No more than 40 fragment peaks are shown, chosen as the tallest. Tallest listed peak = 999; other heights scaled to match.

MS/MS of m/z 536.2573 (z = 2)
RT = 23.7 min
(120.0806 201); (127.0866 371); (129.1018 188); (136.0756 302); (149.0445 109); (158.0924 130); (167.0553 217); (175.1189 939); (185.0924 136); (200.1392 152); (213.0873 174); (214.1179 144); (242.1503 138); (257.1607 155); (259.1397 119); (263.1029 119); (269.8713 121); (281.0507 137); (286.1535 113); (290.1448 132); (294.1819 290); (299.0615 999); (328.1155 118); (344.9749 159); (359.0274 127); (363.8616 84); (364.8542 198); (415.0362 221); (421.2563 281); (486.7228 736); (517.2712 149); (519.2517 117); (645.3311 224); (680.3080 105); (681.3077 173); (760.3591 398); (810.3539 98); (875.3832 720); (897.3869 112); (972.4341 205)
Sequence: VPDDQNIDR
Confidence: 0.99
Precursor error: +0.7 ppm
Intensity explained: 45%
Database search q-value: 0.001
Order not fixed by the main ion series: N6-I7
Assignments:
- 175.1189: y(1)
- 290.1448: y(2)
- 517.2712: y(4)
- 259.1397: y(4)++
- 645.3311: y(5)
- 760.3591: y(6)
- 875.3832: y(7)
- 972.4341: y(8)
- 486.7228: y(8)++
- 897.3869: b(8)
- 158.0924: y(1)-NH3
- 185.0924: internal PD-CO
- 213.0873: internal PD
- 328.1155: internal PDD

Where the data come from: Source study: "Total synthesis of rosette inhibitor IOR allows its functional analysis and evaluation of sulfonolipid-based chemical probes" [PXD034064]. The proteins underwent trypsin digestion.